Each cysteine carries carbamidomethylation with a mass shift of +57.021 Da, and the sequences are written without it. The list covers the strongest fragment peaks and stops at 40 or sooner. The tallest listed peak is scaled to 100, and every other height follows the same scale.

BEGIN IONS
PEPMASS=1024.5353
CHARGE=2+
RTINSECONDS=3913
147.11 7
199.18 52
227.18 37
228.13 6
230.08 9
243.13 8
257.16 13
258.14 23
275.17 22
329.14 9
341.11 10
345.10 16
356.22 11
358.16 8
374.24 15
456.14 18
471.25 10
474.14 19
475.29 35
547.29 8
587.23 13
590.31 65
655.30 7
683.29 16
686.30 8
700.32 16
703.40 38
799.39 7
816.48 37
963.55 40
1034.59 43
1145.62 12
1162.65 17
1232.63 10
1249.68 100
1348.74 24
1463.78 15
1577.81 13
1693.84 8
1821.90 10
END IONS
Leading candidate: ILEDNDVSQAFLIDTVQK - 99%
Modified residues: none | Calculated monoisotopic mass: 2047.0474 Da | Backbone bonds with an ion: 16 of 17 | Protein match: Apolipoprotein D (NLaz, M9PBN2) | Protein's organism: Drosophila melanogaster | Neutral mass: 2047.056 Da | Order not shown by the fragments: none
Peaks accounted for: y1 = 147.11; a2 = 199.18; b2 = 227.18; VQ internal = 228.13; DN internal = 230.08; LE internal = 243.13; y2-H2O = 257.16; y2-NH3 = 258.14; y2 = 275.17; NDV internal = 329.14; DND internal = 345.10; b3 = 356.22; LED internal = 358.16; y3 = 374.24; b4 = 471.25; EDND internal = 474.14; y4 = 475.29; y5 = 590.31; b6-NH3 = 683.29; b6 = 700.32; y6 = 703.40; y7 = 816.48; y8 = 963.55; y9 = 1034.59; y10-NH3 = 1145.62; y10 = 1162.65; y11 = 1249.68; y12 = 1348.74; y13 = 1463.78; y14 = 1577.81; y16 = 1821.90

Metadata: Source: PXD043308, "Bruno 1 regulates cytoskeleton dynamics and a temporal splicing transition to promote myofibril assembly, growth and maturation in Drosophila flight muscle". Source species: Drosophila melanogaster. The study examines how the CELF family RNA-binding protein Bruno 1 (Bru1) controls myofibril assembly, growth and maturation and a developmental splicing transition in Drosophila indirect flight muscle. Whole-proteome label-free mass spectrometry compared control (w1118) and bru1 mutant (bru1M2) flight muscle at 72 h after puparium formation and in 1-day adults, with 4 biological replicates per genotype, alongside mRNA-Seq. Experimental condition: material: flight muscle. Proteins were cut into peptides with trypsin. Instrument = Q Exactive HF; fragmentation = HCD.